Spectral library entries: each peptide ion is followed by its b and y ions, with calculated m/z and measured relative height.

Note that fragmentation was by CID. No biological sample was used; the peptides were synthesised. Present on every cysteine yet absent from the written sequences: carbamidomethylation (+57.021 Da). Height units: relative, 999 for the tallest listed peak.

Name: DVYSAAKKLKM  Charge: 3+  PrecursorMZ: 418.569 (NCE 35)
150.058	1	y1
196.122	1	y3²⁺
215.103	61	b2
260.170	1	y4²⁺
278.153	1	y2
324.217	1	y5²⁺
359.736	3	y6²⁺
368.187	1	b7²⁺
378.166	3	b3
391.237	3	y3
395.254	7	y7²⁺
432.235	1	b8²⁺
438.770	63	y8²⁺
465.198	1	b4
520.302	999	y9²⁺
552.824	10	b10²⁺
569.836	6	y10²⁺
607.272	1	b6
647.427	1	y5
718.464	1	y6
735.367	1	b7
789.502	1	y7
863.462	1	b8
876.534	1	y8
976.546	1	b9

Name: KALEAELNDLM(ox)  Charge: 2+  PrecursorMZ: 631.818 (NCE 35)
200.139	5	b2
279.137	104	y2
313.223	41	b3
321.676	1	b6²⁺
378.219	1	b7²⁺
394.164	83	y3
435.240	2	b8²⁺
442.266	110	b4
492.753	65	b9²⁺
508.207	215	y4
513.303	203	b5
549.295	42	b10²⁺
621.291	220	y5
642.346	217	b6
750.334	171	y6
755.430	342	b7
821.371	142	y7
869.473	189	b8
950.414	87	y8
984.500	257	b9
1063.498	34	y9
1097.584	999	b10
1134.535	4	y10

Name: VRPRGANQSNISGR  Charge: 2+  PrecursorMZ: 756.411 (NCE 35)
232.140	110	y2
319.172	149	y3
432.257	207	y4
509.331	541	b4
546.299	48	y5
566.352	55	b5
580.300	30	y11²⁺
628.826	999	y12²⁺
633.331	97	y6
637.389	52	b6
640.845	110	b12²⁺
751.432	124	b7
875.433	79	y8
946.470	203	y9
1003.492	947	y10
1080.566	121	b10
1256.645	171	y12
1337.703	130	b13

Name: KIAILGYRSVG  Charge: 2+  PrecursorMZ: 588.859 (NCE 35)
175.108	1	y2
242.186	91	b2
262.140	4	y3
313.223	53	b3
376.208	14	y7²⁺
418.241	60	y4
426.307	231	b4
458.292	68	b8²⁺
468.269	6	y9²⁺
501.808	85	b9²⁺
539.392	402	b5
551.343	446	b10²⁺
581.304	136	y5
596.413	17	b6
638.326	969	y6
751.410	833	y7
759.476	39	b7
864.494	320	y8
915.577	25	b8
935.531	999	y9
1002.609	12	b9
1048.615	439	y10

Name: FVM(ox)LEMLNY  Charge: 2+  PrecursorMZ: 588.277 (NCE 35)
182.081	315	y1
247.144	3	b2
296.124	220	y2
394.180	13	b3
409.208	103	y3
507.264	41	b4
540.249	122	y4
636.306	97	b5
669.291	21	y5
767.347	236	b6
782.375	16	y6
880.431	999	b7
994.474	452	b8
1028.479	11	y8

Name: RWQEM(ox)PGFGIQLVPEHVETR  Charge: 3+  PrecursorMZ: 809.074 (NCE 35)
236.127	1	b3²⁺
252.642	4	y4²⁺
276.167	51	y2
300.648	7	b4²⁺
321.172	24	y5²⁺
343.188	13	b2
374.166	13	b5²⁺
405.209	17	y3
434.220	205	y7²⁺
451.203	15	b7²⁺
471.246	18	b3
483.754	39	y8²⁺
504.278	27	y4
524.737	16	b8²⁺
540.296	28	y9²⁺
553.248	18	b9²⁺
600.289	98	b4
609.790	46	b10²⁺
641.337	83	y5
660.867	40	y11²⁺
673.819	207	b11²⁺
689.378	51	y12²⁺
747.324	179	b5
762.912	37	y13²⁺
770.379	39	y6
791.423	64	y14²⁺
828.422	6	b14²⁺
844.377	7	b6
867.432	999	y7
901.398	16	b7
961.473	36	b16²⁺
966.500	156	y8
1048.467	50	b8
1079.584	112	y9
1105.488	47	b9
1126.052	4	b19²⁺
1135.057	41	y19²⁺
1207.643	43	y10
1218.572	46	b10
1346.631	18	b11
1377.749	12	y12
1524.817	1	y13

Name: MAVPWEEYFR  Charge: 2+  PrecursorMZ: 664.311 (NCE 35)
203.085	70	b2
302.153	215	b3
322.187	10	y2
372.172	1	y5²⁺
399.206	5	b4
465.211	2	y6²⁺
485.251	17	y3
513.738	686	y7²⁺
563.272	226	y8²⁺
585.285	10	b5
614.293	22	y4
714.328	12	b6
743.336	28	y5
843.371	7	b7
929.415	23	y6
1006.434	8	b8
1026.468	999	y7
1125.536	49	y8
1153.502	8	b9
1196.573	7	y9

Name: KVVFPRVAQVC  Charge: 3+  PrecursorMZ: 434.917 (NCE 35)
164.123	1	b3²⁺
179.048	130	y1
228.171	1	b2
278.117	49	y2
327.239	1	b3
364.234	10	b6²⁺
366.695	3	y6²⁺
406.175	10	y3
413.769	5	b7²⁺
415.221	3	y7²⁺
449.287	29	b8²⁺
474.307	2	b4
477.213	2	y4
513.316	119	b9²⁺
562.851	999	b10²⁺
571.360	11	b5
576.281	4	y5
587.824	5	y10²⁺
727.461	1	b6
732.382	1	y6
826.530	1	b7
829.435	1	y7
897.567	2	b8
976.503	1	y8
1025.625	1	b9

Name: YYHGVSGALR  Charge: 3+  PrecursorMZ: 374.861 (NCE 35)
175.119	273	y1
180.124	47	y3²⁺
208.634	137	y4²⁺
232.600	8	b3²⁺
252.150	712	y5²⁺
261.111	38	b4²⁺
288.203	603	y2
301.685	54	y6²⁺
310.645	319	b5²⁺
327.134	20	b2
330.195	22	y7²⁺
354.161	243	b6²⁺
359.240	493	y3
382.672	17	b7²⁺
398.725	107	y8²⁺
416.262	999	y4
418.190	111	b8²⁺
464.193	54	b3
474.732	16	b9²⁺
480.257	461	y9²⁺
503.294	851	y5
521.214	62	b4
602.362	42	y6
620.283	453	b5
659.383	20	y7
707.315	86	b6
764.336	22	b7
835.373	16	b8

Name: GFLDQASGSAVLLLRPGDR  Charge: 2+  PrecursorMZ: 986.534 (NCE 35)
290.146	4	y2
318.181	2	b3
347.167	6	y3
433.208	6	b4
444.220	153	y4
519.825	3	y9²⁺
555.343	16	y10²⁺
561.267	15	b5
598.859	15	y11²⁺
600.321	12	y5
627.370	31	y12²⁺
632.304	16	b6
670.886	40	y13²⁺
706.404	23	y14²⁺
713.405	12	y6
719.336	8	b7
770.434	999	y15²⁺
776.357	12	b8
813.454	10	b16²⁺
826.489	15	y7
863.389	13	b9
884.489	57	y17²⁺
899.478	23	b18²⁺
934.427	16	b10
939.573	16	y8
1033.495	20	b11
1038.642	7	y9
1109.679	9	y10
1146.579	21	b12
1196.711	6	y11
1253.732	4	y12
1259.663	18	b13
1340.765	12	y13
1372.747	11	b14
1411.802	11	y14
1528.848	108	b15
1539.860	1	y15
1625.901	2	b16
1654.887	1	y16
1682.922	8	b17
1797.949	257	b18

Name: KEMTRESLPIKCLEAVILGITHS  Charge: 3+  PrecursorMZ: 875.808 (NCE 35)
258.145	22	b2
314.177	46	y6²⁺
344.156	216	y3
388.192	7	b6²⁺
389.185	51	b3
420.253	10	y8²⁺
431.708	61	b7²⁺
457.241	96	y4
488.250	70	b8²⁺
490.233	3	b4
514.262	318	y5
520.293	9	y10²⁺
593.318	199	b10²⁺
627.346	364	y6
646.334	92	b5
657.366	553	b11²⁺
720.898	118	y13²⁺
737.381	158	b12²⁺
740.430	760	y7
775.377	245	b6
777.440	162	y14²⁺
793.923	556	b13²⁺
825.966	400	y15²⁺
839.499	575	y8
858.445	939	b14²⁺
862.409	326	b7
893.963	231	b15²⁺
910.536	256	y9
926.024	79	y17²⁺
943.497	577	b16²⁺
975.493	487	b8
990.545	156	y18²⁺
1000.039	524	b17²⁺
1039.578	220	y10
1056.581	999	b18²⁺
1068.596	92	y19²⁺
1072.546	27	b9
1085.092	237	b19²⁺
1119.120	25	y20²⁺
1141.634	480	b20²⁺
1152.662	184	y11
1184.640	86	y21²⁺
1185.630	321	b10
1192.158	368	b21²⁺
1249.161	135	y22²⁺
1260.688	33	b22²⁺
1312.693	281	y12
1313.725	215	b11
1440.788	32	y13
1473.755	4	b12
1553.872	4	y14
1586.839	13	b13
1650.925	23	y15
1715.882	4	b14
1764.009	4	y16

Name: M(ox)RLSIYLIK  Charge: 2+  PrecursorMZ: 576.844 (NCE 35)
260.197	186	y2
304.144	20	b2
325.218	3	y5²⁺
368.734	6	y6²⁺
373.281	105	y3
390.707	106	b6²⁺
417.228	18	b3
425.276	10	y7²⁺
447.249	153	b7²⁺
503.791	39	b8²⁺
504.260	39	b4
536.344	167	y4
617.344	141	b5
649.428	20	y5
736.460	28	y6
780.407	402	b6
849.544	63	y7
893.491	999	b7
1005.646	16	y8
1006.575	747	b8